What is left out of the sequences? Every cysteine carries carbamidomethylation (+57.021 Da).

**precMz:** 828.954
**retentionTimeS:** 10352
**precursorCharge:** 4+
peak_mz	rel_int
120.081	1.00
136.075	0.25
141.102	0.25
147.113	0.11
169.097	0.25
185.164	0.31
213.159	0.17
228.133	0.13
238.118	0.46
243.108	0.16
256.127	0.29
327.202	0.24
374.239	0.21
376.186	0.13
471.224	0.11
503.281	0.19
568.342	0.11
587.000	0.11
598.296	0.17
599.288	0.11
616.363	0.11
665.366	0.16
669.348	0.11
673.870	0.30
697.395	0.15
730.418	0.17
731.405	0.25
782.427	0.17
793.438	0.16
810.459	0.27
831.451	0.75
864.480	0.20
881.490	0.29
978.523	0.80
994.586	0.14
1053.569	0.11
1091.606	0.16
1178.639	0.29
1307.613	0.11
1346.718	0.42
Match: LVNLQELALNQNQLDFLPASLFTNLENLK
Confidence: 0.99
Could also be: none close
Modified residues: none; Theoretical neutral mass: 3311.7765 Da; Backbone bonds with an ion: 13 of 28; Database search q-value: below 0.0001; Neutral mass: 3311.787 Da
Annotated peaks: 120.081: imm F; 141.102: internal-PA-CO; 147.113: y1; 169.097: internal-PA; 185.164: a2; 213.159: b2; 228.133: internal-NL; 238.118: internal-PAS-H2O; 243.108: internal-NQ; 256.127: internal-PAS; 327.202: b3; 374.239: y3; 376.186: internal-LDF; 503.281: y4; 568.342: b5; 616.363: y5; 673.870: y12 2+; 793.438: b7-NH3; 831.451: y7; 864.480: b8-NH3; 978.523: y8; 994.586: b9; 1091.606: y9; 1178.639: y10; 1346.718: y12

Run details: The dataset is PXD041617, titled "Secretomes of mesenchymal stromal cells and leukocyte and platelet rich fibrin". The specimen is from Homo sapiens. Sample details: material: L-PRF conditioned medium; extract: conditioned medium, 3 kDa ultrafiltration. The protein sample was treated with trypsin for digestion. Instrument: LTQ Orbitrap Elite (fragmentation by HCD).